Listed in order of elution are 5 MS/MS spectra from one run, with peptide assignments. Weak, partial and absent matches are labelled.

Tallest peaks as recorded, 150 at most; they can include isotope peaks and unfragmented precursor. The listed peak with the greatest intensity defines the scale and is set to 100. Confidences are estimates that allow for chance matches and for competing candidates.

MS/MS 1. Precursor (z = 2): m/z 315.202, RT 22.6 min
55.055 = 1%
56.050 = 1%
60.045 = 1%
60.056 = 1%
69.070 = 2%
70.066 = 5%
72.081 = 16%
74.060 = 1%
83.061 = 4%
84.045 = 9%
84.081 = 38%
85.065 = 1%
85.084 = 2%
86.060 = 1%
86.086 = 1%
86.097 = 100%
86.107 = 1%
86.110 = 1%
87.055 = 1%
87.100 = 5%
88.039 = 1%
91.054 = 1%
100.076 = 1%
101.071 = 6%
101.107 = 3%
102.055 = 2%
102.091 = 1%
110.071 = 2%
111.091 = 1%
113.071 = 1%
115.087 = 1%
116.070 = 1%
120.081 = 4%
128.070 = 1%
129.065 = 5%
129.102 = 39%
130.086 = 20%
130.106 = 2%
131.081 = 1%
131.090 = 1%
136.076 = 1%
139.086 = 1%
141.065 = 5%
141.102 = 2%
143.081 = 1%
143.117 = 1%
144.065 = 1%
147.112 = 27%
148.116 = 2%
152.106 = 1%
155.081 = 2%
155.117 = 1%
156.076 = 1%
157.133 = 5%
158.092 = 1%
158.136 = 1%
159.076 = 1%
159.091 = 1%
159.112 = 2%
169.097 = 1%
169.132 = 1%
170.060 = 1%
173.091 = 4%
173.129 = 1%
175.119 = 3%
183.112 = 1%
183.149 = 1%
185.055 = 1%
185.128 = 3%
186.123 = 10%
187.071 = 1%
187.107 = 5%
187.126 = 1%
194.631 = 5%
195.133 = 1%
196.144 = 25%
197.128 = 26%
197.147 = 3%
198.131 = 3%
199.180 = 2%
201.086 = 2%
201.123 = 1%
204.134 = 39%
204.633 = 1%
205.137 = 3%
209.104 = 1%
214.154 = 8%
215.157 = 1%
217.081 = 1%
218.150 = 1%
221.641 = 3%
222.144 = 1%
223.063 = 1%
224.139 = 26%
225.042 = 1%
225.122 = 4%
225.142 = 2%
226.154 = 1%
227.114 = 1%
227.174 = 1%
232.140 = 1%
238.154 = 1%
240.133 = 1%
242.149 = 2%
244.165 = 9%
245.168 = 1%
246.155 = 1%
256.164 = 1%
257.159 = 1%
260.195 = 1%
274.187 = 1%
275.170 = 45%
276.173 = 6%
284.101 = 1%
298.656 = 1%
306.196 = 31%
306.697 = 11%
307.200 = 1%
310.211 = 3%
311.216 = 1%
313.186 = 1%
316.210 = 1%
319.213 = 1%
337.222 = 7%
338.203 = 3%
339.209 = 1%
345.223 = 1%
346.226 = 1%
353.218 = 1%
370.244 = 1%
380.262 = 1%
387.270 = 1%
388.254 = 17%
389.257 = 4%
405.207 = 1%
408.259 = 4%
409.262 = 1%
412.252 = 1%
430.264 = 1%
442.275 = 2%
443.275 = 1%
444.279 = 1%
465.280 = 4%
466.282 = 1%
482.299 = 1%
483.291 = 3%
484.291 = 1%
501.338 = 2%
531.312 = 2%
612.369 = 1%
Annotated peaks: none made
Top hit: no confident match
Neutral mass: 628.389 Da

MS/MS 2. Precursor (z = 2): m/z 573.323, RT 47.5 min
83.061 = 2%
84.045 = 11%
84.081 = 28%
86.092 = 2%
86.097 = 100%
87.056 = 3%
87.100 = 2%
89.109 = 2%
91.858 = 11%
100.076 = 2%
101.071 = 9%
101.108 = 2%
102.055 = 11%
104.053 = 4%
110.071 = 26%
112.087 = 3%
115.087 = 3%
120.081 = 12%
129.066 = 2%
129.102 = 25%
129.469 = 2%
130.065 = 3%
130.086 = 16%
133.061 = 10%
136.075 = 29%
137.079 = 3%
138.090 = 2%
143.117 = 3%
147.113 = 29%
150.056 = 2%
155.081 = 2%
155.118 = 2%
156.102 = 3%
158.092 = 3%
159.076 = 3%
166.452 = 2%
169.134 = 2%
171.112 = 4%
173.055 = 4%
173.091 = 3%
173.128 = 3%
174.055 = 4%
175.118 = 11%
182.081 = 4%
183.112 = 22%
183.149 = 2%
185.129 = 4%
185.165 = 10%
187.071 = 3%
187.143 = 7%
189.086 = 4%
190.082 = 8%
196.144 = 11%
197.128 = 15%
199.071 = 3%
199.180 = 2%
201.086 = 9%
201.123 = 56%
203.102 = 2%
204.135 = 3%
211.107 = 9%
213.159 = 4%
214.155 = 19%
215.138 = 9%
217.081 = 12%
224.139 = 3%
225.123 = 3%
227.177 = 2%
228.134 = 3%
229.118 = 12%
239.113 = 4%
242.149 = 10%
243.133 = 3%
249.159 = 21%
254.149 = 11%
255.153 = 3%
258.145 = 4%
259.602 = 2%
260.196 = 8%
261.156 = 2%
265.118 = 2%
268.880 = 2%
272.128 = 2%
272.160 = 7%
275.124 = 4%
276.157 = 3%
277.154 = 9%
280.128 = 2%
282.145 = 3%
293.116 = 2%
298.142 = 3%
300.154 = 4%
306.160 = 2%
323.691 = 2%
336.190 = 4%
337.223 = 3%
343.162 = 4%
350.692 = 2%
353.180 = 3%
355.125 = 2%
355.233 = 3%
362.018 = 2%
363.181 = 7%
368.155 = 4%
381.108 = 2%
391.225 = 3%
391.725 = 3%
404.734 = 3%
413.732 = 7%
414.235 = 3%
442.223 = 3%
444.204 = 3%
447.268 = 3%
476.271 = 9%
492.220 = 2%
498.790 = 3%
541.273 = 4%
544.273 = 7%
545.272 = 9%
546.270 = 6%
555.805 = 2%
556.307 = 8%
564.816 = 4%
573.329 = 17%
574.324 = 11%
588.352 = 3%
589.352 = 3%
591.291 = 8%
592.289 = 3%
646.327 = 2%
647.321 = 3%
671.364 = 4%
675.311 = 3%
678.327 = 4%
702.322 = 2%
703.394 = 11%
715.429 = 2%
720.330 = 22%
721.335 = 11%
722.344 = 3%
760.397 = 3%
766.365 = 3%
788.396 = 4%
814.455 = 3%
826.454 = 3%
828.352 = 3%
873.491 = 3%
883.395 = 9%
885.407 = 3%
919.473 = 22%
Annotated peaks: none made
Top hit: no peptide assigned
Neutral mass: 1144.631 Da

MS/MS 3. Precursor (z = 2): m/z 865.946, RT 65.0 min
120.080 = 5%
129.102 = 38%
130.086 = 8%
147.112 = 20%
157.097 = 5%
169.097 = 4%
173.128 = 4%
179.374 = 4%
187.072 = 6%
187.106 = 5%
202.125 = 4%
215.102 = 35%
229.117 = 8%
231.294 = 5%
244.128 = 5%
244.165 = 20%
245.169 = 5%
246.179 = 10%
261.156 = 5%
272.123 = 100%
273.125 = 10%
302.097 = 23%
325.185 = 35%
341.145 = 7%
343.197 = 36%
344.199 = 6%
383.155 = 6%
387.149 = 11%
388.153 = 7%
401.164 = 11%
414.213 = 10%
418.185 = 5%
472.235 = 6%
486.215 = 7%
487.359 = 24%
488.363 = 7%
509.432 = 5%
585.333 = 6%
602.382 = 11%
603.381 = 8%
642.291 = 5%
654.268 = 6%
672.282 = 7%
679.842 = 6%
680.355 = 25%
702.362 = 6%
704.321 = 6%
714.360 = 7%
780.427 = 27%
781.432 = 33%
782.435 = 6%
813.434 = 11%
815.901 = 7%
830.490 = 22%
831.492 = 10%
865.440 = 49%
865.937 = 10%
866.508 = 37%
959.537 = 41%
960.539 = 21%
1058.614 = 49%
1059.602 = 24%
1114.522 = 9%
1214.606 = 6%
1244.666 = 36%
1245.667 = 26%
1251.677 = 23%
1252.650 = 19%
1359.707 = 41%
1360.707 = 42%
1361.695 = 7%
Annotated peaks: none made
Top hit: unknown
Neutral mass: 1729.877 Da

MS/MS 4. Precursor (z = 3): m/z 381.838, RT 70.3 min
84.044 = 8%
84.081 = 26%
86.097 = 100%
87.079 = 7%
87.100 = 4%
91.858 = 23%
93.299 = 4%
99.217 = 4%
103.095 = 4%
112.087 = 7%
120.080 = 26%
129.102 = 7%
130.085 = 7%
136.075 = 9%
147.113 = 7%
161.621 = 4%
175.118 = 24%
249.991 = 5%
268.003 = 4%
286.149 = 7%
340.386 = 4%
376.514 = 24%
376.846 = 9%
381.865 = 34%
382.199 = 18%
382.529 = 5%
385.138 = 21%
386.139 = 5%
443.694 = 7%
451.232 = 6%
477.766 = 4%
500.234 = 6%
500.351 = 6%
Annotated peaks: none made
Top hit: no peptide assigned
Neutral mass: 1142.492 Da

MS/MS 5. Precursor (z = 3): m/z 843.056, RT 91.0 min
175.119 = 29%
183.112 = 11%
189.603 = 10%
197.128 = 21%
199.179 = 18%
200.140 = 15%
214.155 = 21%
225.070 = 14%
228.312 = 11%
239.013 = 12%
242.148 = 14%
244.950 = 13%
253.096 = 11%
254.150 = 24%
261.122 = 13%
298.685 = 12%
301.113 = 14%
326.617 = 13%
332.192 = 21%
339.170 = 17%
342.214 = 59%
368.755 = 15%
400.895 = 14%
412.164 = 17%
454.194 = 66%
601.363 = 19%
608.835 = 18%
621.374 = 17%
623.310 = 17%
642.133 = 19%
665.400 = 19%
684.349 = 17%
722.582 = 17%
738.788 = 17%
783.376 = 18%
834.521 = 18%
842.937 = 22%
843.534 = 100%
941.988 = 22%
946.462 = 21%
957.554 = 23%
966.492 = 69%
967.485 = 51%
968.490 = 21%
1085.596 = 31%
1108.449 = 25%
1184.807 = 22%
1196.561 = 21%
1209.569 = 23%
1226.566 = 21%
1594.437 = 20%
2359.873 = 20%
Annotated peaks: none made
Top hit: no confident match
Neutral mass: 2526.146 Da

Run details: Organism(s): Saccharomyces cerevisiae. Recorded for this sample: strain: S288c (ATCC 204508); material: tryptic digest of whole cells with spiked-in protein digests; spike-in mixture: sample 1. The protease here was trypsin. Which instrument and fragmentation? Q Exactive and HCD.